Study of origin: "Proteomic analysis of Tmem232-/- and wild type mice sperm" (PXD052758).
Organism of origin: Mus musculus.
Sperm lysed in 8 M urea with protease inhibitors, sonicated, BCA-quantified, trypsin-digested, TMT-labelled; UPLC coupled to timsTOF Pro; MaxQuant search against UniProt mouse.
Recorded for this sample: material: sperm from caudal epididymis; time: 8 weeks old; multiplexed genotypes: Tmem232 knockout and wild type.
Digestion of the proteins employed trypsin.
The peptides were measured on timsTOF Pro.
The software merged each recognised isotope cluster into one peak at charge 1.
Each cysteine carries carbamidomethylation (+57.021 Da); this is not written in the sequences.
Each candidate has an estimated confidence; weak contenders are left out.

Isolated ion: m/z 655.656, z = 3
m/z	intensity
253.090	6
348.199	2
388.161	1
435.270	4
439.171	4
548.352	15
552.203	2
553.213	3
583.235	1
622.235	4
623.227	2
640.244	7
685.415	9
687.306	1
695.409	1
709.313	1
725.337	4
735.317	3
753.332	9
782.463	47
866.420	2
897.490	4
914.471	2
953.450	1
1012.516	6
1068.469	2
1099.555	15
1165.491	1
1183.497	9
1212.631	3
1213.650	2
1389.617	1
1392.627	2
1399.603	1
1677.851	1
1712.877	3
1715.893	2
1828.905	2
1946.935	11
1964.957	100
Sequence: HDWNSLLSDDPHLLFR
Estimated probability: 99%
Chemical formula: C89H129N25O26
Calculated mass: 1963.9541 Da
Bond coverage: 12 of 15
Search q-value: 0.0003
Protein match: FAD-dependent oxidoreductase domain-containing protein 2 (Foxred2, Q3USW5)
Protein positions: 88-103
Taxon: Mus musculus
Observed mass: 1963.946 Da
Annotation: 435.270 y(3), 548.352 y(4), 685.415 y(5), 782.463 y(6), 897.490 y(7), 1012.516 y(8), 1099.555 y(9), 1212.631 y(10), 1712.877 y(14), 253.090 b(2), 439.171 b(3), 553.213 b(4), 640.244 b(5), 753.332 b(6), 866.420 b(7), 953.450 b(8), 1068.469 b(9), 1183.497 b(10), 709.313 b(12)++, 622.235 b(5)-H2O, 623.227 b(5)-NH3, 735.317 b(6)-H2O, 1165.491 b(10)-H2O, 1399.603 b(12)-H2O, 725.337 a(6), 1964.957 precursor, 348.199 PHL internal, 388.161 WNS internal